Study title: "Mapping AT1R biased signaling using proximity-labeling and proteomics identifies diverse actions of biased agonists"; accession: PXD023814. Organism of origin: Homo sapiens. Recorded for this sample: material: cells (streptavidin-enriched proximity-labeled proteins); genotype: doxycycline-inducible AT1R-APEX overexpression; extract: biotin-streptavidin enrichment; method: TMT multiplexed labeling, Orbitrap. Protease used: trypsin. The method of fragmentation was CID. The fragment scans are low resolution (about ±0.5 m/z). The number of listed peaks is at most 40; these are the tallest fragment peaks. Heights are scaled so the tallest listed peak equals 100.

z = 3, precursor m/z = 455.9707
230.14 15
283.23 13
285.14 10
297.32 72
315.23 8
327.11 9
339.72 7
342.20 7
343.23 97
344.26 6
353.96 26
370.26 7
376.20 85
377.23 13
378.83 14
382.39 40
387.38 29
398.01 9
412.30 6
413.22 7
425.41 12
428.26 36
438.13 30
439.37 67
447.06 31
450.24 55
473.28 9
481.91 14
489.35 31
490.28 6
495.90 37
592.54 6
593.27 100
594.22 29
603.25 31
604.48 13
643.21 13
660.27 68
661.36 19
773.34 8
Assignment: (+229.16)-ILHLGNLK(+229.16) 0.99
Mods: a TMT 6/10/11-plex tag on the N-terminus and a TMT 6/10/11-plex tag on K8; Elemental formula: C58[13C]8H114N14[15N]2O14; Theoretical neutral mass: 1364.8910 Da; Precursor error: -0.5 ppm; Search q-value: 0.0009; From protein: Unconventional myosin-Id (MYO1D, O94832); Position in protein: 274-281; Precursor neutral mass: 1364.890 Da; Residues whose order the peaks leave open: L2-H3
Annotation:
- 297.32: b3++
- 315.23: a1
- 342.20: y7+++
- 343.23: b1
- 353.96: b4++
- 376.20: y1
- 377.23: y1 M+1
- 382.39: b5++
- 387.38: y5++
- 428.26: a2
- 439.37: b6++
- 450.24: parent-H2O+++
- 489.35: y2
- 490.28: y2 M+1
- 495.90: b7++
- 593.27: b3
- 594.22: b3 M+1
- 603.25: y3
- 660.27: y4
- 661.36: y4 M+1
- 773.34: y5